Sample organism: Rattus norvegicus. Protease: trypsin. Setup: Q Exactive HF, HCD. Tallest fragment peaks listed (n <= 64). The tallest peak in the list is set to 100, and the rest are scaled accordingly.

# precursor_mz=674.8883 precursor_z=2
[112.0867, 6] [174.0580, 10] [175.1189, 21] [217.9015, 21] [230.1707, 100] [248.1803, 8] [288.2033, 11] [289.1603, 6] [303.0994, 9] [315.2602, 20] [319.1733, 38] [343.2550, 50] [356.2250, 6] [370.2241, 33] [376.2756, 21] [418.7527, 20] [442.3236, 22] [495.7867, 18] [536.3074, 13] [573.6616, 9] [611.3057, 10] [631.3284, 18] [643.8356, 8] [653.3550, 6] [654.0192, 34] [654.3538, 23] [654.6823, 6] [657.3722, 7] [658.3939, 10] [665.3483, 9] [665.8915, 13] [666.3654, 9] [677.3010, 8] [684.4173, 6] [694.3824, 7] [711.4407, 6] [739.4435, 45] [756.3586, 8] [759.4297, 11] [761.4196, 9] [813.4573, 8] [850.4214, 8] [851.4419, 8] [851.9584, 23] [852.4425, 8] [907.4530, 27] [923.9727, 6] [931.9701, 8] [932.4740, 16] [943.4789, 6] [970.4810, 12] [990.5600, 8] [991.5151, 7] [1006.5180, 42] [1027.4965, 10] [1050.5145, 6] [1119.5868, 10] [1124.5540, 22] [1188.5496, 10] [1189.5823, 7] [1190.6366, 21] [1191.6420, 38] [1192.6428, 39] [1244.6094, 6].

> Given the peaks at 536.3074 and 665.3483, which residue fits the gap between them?
The match is glutamate (E): gap 129.0409, residue mass 129.0426.

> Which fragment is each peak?
376.2756 y1 +K[TMT6plex], 536.3074 y2 +C[Carbamidomethyl], 665.3483 y3 +E, 850.4214 y5 +GQ, 907.4530 y6 +G, 1006.5180 y7 +V, 343.2550 b1 +[TMT6plex]-I, 442.3236 b2 +V, 684.4173 b5 +GGQ, 813.4573 b6 +E, 315.2602 a1, 665.8915 precursor-H2O++, 666.3654 precursor-NH3++, 230.1707 whole tag

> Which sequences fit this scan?
1. [TMT6plex]-IVGGQEC[Carbamidomethyl]K[TMT6plex] - high

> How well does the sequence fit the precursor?
m/z (calc) = 674.8866; error = +2.5 ppm.